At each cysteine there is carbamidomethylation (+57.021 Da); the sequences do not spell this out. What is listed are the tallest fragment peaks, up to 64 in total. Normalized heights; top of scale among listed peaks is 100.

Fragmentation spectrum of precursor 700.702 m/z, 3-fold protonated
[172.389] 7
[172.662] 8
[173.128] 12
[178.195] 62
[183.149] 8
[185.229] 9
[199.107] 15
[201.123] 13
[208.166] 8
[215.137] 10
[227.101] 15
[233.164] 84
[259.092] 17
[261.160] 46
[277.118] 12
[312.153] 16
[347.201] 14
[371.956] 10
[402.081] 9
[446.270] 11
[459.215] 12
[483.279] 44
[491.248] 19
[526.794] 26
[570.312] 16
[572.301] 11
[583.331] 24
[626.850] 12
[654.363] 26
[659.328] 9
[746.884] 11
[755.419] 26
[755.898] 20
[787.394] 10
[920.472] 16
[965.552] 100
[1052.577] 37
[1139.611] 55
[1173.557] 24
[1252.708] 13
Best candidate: LFETVEELSSPLTAHVTGR(+14.02)
Probability: 0.85
Lower-ranked matches: nothing close
Elemental formula: C93H150N24O31; Calculated monoisotopic mass: 2099.0899 Da; Intensity explained: 75%; Bonds covered: 12 of 18; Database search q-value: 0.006; Protein's organism: Homo sapiens
Explained peaks:
* 173.128 = internal TV-CO
* 201.123 = internal TV
* 215.137 = internal LT
* 233.164 = a(2)
* 259.092 = internal EE
* 261.160 = b(2)
* 277.118 = internal FE
* 347.201 = y(3)
* 446.270 = y(4)
* 483.279 = y(9)++
* 491.248 = b(4)
* 526.794 = y(10)++
* 570.312 = y(11)++
* 572.301 = b(5)-H2O
* 583.331 = y(5)
* 626.850 = y(12)++
* 654.363 = y(6)
* 746.884 = y(14)-H2O++
* 755.419 = y(7)
* 755.898 = y(14)++
* 920.472 = y(17)++
* 965.552 = y(9)
* 1052.577 = y(10)
* 1139.611 = y(11)
* 1252.708 = y(12)

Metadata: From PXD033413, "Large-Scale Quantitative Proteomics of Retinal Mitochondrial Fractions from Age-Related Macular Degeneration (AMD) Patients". The sample material stems from Homo sapiens. Sample details: material: retinal pigment epithelium, organelle-enriched fraction; clinical group: no AMD (Minnesota Grading System stage 1). Peptides were generated by digestion with trypsin. Acquired on Orbitrap Fusion Lumos.